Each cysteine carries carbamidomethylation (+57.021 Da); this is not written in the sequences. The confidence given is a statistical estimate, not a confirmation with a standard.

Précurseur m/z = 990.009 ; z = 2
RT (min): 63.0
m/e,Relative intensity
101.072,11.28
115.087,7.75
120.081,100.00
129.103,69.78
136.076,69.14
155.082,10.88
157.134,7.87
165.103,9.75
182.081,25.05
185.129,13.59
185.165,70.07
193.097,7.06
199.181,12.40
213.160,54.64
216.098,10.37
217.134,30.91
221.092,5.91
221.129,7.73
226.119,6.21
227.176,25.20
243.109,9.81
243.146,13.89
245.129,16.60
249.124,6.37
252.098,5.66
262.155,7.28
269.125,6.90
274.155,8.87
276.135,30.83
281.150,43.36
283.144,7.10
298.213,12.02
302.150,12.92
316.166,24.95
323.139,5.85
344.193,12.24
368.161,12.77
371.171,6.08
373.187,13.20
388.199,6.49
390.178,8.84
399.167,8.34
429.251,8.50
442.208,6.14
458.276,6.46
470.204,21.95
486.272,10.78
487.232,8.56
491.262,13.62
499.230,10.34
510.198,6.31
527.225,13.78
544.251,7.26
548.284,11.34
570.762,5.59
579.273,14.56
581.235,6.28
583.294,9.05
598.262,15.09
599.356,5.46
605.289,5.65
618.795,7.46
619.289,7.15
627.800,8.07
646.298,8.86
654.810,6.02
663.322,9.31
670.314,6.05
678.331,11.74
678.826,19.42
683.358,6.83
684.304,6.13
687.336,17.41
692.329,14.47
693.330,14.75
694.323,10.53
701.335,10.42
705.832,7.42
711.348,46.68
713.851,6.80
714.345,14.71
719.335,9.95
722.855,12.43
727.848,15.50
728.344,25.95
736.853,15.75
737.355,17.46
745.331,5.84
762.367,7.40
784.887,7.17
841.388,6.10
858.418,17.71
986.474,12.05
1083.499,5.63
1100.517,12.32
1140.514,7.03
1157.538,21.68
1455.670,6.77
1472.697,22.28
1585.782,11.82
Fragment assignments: 182.08 y(1); 281.15 y(2); 243.15 b(2); 344.19 b(3); 491.26 b(4); 548.28 b(5); 711.35 b(6); 858.42 b(7); 986.47 b(8); 1100.52 b(9); 1157.54 b(10); 579.27 b(10)^2; 627.80 b(11)^2; 701.34 b(12)^2; 1472.70 b(13); 736.85 b(13)^2; 1585.78 b(14); 226.12 b(2)-NH3; 693.33 b(6)-H2O; 694.32 b(6)-NH3; 841.39 b(7)-NH3; 1083.50 b(9)-NH3; 1140.51 b(10)-NH3; 570.76 b(10)-NH3^2; 618.80 b(11)-H2O^2; 619.29 b(11)-NH3^2; 692.33 b(12)-H2O^2; 1455.67 b(13)-NH3; 727.85 b(13)-H2O^2; 728.34 b(13)-NH3^2; 784.89 b(14)-NH3^2; 155.08 int(GP); 157.13 int(AI-CO); 185.13 int(AI); 185.17 int(LV-CO); 193.10 int(GY-CO); 199.18 int(IL-CO); 213.16 int(LV); 216.10 int(NT); 217.13 int(PF-CO); 221.09 int(GY); 221.13 int(TF-CO); 227.18 int(IL); 243.11 int(QN); 245.13 int(PF); 249.12 int(TF); 269.13 int(NGP); 276.14 int(FQ); 298.21 int(AIL); 302.15 int(GPF); 316.17 int(PFA); 368.16 int(FGY); 373.19 int(GPFA); 390.18 int(FQN); 429.25 int(PFAI); 101.07 imm Q; 120.08 imm F; 136.08 imm Y; 737.36 b(13)^2 13C
Matches:
  KNTFGYFQNGPFAILVY [99%]
Theoretical neutral mass: 1977.9989 Da | Backbone bonds with an ion: 15 of 16 | Measured neutral mass: 1978.003 Da | Residues the ladder does not order: K1-N2

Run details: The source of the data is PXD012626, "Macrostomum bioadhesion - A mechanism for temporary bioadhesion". The sample was obtained from Macrostomum lignano. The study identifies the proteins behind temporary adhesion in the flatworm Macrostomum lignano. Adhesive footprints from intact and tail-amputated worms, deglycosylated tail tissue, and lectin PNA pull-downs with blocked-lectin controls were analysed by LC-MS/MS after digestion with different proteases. Recorded for this sample: strain: DV1; material: tail tissue; extract: deglycosylated. Digestion protease: Lys-N. Instrument: Q Exactive; fragmentation: HCD.